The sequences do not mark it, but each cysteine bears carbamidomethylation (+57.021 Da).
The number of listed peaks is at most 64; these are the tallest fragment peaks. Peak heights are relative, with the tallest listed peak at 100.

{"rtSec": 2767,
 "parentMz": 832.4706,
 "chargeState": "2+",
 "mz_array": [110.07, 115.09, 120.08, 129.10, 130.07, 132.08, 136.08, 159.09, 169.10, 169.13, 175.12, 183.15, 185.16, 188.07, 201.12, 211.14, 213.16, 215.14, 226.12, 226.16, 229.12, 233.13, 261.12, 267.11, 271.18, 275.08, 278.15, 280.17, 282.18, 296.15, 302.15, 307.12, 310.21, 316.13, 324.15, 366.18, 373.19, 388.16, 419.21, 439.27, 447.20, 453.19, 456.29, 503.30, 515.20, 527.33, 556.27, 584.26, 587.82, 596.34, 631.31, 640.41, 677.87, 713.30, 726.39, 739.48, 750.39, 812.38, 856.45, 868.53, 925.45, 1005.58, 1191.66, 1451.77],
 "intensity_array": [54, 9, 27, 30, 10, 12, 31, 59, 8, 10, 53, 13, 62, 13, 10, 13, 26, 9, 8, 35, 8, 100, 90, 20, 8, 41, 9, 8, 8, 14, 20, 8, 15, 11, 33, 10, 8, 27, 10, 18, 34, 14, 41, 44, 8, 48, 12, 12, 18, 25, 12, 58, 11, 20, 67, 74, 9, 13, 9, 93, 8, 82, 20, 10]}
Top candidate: VLPYWHEVIAPAIR 99%
Mods: none
Formula: C81H122N20O18
Order not fixed by the main ion series: V1-L2, P11-I13
Ion assignments: 233.13: int PY-CO, 868.53: y8, 261.12: int PY, 1005.58: y9, 739.48: y7, 726.39: y12^2, 185.16: a2, 159.09: immonium W, 640.41: y6, 110.07: immonium H, 175.12: y1, 527.33: y5, 503.30: y9^2, 456.29: y4, 447.20: int PYW, 324.15: int WH, 136.08: immonium Y, 213.16: b2, 596.34: y10^2, 713.30: int PYWHE, 267.11: int HE, 1191.66: y10, 587.82: y10-NH3^2, 439.27: y4-NH3, 310.21: b3, 453.19: int WHE, 296.15: int WH-CO, 211.14: int LP, 183.15: int LP-CO, 812.38: int PYWHEV, 584.26: int PYWH, 677.87: y11^2, 366.18: int HEV, 1451.77: y12, 201.12: int EV-CO, 169.10: int AP, 925.45: b7, 229.12: int EV, 282.18: int IAP, 271.18: y2-NH3

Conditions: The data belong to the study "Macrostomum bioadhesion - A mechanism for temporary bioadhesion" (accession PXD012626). The sample originates from Macrostomum lignano. Proteolysis was carried out with trypsin. The mass spectrometer used was Q Exactive, with HCD as the fragmentation method.